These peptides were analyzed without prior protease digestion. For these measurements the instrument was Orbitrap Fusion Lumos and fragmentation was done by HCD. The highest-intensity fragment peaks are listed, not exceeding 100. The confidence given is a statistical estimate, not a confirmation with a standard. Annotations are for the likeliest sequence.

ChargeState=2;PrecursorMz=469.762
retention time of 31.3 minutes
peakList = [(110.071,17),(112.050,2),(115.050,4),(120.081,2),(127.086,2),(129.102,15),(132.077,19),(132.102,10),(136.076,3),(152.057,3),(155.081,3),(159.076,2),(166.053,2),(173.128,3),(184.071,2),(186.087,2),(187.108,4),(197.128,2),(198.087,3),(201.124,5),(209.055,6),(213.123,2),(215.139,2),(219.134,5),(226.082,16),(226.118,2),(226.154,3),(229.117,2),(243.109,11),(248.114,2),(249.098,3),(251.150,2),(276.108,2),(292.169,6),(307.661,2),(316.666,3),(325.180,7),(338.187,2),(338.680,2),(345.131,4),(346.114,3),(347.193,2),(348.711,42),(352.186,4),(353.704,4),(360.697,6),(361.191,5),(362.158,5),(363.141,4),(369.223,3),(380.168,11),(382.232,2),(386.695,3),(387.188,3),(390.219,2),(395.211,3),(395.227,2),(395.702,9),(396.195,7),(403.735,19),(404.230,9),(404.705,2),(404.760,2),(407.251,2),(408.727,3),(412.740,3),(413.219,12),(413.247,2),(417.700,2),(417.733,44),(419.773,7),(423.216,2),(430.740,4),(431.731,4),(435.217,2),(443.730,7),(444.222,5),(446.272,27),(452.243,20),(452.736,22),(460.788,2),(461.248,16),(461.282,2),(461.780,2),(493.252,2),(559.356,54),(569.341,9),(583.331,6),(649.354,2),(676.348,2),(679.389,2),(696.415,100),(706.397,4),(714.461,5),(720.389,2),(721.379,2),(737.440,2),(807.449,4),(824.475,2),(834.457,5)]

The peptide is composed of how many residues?
Length: 8 residues.

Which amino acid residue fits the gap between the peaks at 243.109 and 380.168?
With a residue mass of 137.059, histidine (H) matches the gap of 137.059.

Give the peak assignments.
- y6, 696.42
- y5, 559.36
- y6^2, 348.71
- y4, 446.27
- y7-H2O^2, 403.74
- H immonium, 110.07
- p-NH3^2, 461.25
- b2-NH3, 226.08
- b2, 243.11
- b3, 380.17
- y1, 132.10
- y7-NH3^2, 404.23
- b7-NH3^2, 395.70
- b5^2, 325.18
- b6^2, 360.70
- b3-H2O, 362.16
- y2, 219.13
- y2-H2O, 201.12
- b6-NH3^2, 352.19
- y7-NH3, 807.45
- b3-NH3, 363.14
- b5-NH3^2, 316.67
- y7^2, 412.74
- b7-H2O^2, 395.21
- b4, 493.25
- int(HL), 251.15
- int(HLR), 407.25
- b6, 720.39
- int(AS), 159.08
- b5, 649.35
- y7, 824.48
- y6-NH3, 679.39

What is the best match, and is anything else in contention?
NQHLRASL
P(correct): 99%
Alternatives: none close

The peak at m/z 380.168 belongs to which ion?
The peak at m/z 380.168 is the ion b3, which here means the first 3 residues (NQH), charge 1+.

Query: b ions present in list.
b2, b3, b4, b5 and b6.

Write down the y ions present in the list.
y1, y2, y4, y5, y6 and y7.

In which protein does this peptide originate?
Hydroxyproline dehydrogenase (PRODH2, Q9UF12), residues 211 to 218.